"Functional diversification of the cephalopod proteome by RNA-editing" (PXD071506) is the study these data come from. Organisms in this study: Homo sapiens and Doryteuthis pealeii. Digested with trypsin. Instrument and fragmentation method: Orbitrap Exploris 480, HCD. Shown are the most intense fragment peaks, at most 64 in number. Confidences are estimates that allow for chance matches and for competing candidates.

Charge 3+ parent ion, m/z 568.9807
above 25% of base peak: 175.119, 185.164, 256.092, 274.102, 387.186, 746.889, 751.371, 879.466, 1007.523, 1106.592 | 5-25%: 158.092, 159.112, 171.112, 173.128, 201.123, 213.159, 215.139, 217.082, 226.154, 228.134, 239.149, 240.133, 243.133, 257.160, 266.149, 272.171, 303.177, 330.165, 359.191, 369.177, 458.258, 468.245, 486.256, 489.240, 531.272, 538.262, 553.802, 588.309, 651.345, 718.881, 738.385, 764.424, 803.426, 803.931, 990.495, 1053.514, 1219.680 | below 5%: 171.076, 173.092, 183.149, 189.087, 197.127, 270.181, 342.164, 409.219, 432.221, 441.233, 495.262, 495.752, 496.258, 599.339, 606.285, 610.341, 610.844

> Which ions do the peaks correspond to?
175.12 [y1+], 303.18 [y3+], 432.22 [y4+], 489.24 [y5+], 588.31 [y6+], 751.37 [y7+], 879.47 [y8+], 1007.52 [y9+], 1106.59 [y10+], 553.80 [y10++], 1219.68 [y11+], 610.34 [y11++], 746.89 [y14++], 803.43 [y15++], 213.16 [b2+], 270.18 [b3+], 486.26 [b5+], 599.34 [b6+], 158.09 [y1-NH3+], 990.50 [y9-NH3+], 495.26 [y9-H2O++], 495.75 [y9-NH3++], 468.25 [b5-H2O+], 185.16 [a2+], 458.26 [a5+], 171.11 [internal-IG], 189.09 [internal-SE-CO], 215.14 [internal-EL-CO], 217.08 [internal-SE], 228.13 [internal-VQ], 243.13 [internal-EL], 256.09 [internal-GSE-H2O], 257.16 [internal-QK], 274.10 [internal-GSE], 330.17 [internal-SEL], 387.19 [internal-IGSE], 496.26 [y9-NH3++ M+1], 610.84 [y11++ M+1], 803.93 [y15++ M+1]

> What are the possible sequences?
VIGSELVQKYVGEGAR - 99%

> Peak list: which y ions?
y1, y3, y4, y5, y6, y7, y8, y9, y10, y11, y14 and y15.

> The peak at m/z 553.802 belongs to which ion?
The ion observed at m/z 553.802 is y10++. It represents the last 10 residues (VQKYVGEGAR), charge 2+.

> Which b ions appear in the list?
b2, b3, b5 and b6.

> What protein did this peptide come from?
26S proteasome regulatory subunit 7 (PSMC2, P35998, Homo sapiens), residues 240 to 255.